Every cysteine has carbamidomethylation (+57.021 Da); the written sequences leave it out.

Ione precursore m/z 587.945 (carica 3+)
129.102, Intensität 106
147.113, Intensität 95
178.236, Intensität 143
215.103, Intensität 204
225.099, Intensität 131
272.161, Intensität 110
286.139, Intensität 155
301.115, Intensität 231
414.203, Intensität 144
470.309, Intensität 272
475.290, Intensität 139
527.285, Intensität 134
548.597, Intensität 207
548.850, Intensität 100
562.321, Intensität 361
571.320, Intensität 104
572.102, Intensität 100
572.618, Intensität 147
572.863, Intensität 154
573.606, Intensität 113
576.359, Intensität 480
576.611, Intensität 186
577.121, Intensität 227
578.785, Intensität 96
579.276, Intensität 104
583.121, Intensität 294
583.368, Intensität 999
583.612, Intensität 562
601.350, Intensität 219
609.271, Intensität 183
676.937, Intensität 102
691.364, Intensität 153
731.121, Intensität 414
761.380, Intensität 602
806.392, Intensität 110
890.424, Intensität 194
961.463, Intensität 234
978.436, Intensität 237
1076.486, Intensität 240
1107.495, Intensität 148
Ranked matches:
#1 GDQLLQEGDDESSAAVK (confidence 99%)
Mods: none | Calculated mass: 1760.8065 Da | Order taken from the database: G1-Q3, Q6-E7, G8-D9, S13-V16
Identified fragments:
129.10: y1-H2O+
147.11: y1+
301.12: b3+
414.20: b4+
475.29: y5+
527.29: b5+
562.32: y6+
609.27: y12-H2O++
691.36: y7+
806.39: y8+
978.44: y10+
Probably co-isolated: VDAECMPVVR/2 at m/z 588.28, with b2+ 215.10, b3+ 286.14, y4+ 470.31, y5+ 601.35, y6+ 761.38, y7+ 890.42, y8+ 961.46, y9+ 1076.49

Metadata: Enzymatic digestion was performed using trypsin. Run on Orbitrap Fusion Lumos, fragmented with HCD.